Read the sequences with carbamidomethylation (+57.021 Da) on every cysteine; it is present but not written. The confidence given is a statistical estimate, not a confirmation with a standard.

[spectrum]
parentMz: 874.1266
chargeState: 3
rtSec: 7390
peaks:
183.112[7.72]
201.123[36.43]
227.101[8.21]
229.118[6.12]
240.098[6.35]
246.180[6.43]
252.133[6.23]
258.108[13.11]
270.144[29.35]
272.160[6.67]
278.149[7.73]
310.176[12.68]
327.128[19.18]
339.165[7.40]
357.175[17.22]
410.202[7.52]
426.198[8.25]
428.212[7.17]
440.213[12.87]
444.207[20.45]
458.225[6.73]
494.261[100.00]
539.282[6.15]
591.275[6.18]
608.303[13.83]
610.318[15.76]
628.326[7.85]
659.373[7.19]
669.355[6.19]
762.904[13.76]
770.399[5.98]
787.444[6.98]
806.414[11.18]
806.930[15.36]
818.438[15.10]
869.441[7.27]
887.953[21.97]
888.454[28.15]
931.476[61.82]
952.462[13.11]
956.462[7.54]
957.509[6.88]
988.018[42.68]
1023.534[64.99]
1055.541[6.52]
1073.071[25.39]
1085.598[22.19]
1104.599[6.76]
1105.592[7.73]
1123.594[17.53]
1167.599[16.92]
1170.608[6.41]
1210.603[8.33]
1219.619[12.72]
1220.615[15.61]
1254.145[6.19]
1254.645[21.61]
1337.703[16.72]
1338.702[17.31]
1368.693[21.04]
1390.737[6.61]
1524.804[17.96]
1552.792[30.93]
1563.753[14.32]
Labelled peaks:
- y4, 494.261
- y19²⁺, 1023.534
- y17²⁺, 931.476
- y18²⁺, 988.018
- b2, 201.123
- b3-H2O, 270.144
- y16²⁺ 13C, 888.454
- y20²⁺, 1073.071
- y10, 1085.598
- y16²⁺, 887.953
- y14, 1524.804
- y21²⁺, 1123.594
- b4-H2O, 357.175
- y7, 818.438
- y5, 608.303
- y14²⁺, 762.904
- y2, 310.176
- b7-H2O, 628.326
- b2-H2O, 183.112
- b5-H2O, 458.225
- int TVA, 272.160
- b21-NH3²⁺, 1055.541
- y24²⁺, 1254.145
- y5-NH3, 591.275
Best match: LSSSTVAISYSPDRAPLGPLNPSYK (very strong)
Mods: none
Monoisotopic mass: 2619.3544 Da
Error: +1.3 ppm
Explained intensity: 57%
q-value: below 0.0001
Protein: MAP7 domain containing 2 (MAP7D2, A0A1D5Q3T0)
Position in protein: 217-241
Species: Macaca mulatta
Measured neutral mass: 2619.358 Da
Order not shown by the fragments: Y10-S11, P12-A15, P16-G18, P19-L20, P22-S23, Y24-K25

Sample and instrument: The study's record names Macaca mulatta and Rattus norvegicus. Sample conditions: material: dorsolateral prefrontal cortex; time: 25.3 years of age; age group: aged; extract: heat-stable fraction, total lysate (unenriched). The enzyme used for digestion was trypsin. Instrument | Q Exactive.